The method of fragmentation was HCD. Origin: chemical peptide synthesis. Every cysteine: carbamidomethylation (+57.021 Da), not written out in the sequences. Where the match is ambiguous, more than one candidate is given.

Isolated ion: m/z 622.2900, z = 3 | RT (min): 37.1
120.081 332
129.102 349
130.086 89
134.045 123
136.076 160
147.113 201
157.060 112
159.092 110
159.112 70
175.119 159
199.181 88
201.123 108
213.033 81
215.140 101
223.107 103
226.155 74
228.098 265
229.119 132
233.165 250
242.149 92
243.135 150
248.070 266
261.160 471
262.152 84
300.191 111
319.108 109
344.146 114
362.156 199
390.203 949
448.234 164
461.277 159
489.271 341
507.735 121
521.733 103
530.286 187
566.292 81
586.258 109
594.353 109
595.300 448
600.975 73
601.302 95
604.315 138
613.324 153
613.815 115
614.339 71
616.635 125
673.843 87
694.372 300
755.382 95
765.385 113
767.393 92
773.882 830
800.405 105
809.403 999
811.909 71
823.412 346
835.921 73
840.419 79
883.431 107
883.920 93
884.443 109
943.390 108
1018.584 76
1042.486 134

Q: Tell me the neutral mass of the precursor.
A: The expression (m/z − 1.00728) × 3 evaluates to 1863.848 Da.

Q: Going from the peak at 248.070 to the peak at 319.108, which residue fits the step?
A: Peak-to-peak difference 71.038; matches alanine (A), residue mass 71.037.

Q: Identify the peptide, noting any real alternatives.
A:
1. SCAPRCGPGVEVFWSR	almost certain, 99%

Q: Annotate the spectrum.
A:
175.119 y1
262.152 y2
448.234 y3
595.300 y4
694.372 y5
823.412 y6
773.882 y13++
809.403 y14++
248.070 b2
319.108 b3
943.390 b9
521.733 b10++
586.258 b11++
800.405 y14-H2O++
120.081 immonium F
159.092 immonium W

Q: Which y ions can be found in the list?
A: y1, y2, y3, y4, y5, y6, y13 and y14.

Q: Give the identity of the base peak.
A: m/z: 809.403 | Ion: y14++ | Description: the last 14 residues (APRCGPGVEVFWSR), charge 2+

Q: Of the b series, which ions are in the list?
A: b2, b3, b9, b10 and b11.

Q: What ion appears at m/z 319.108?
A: The ion at m/z 319.108 is b3, corresponding to the first 3 residues (SCA), charge 1+.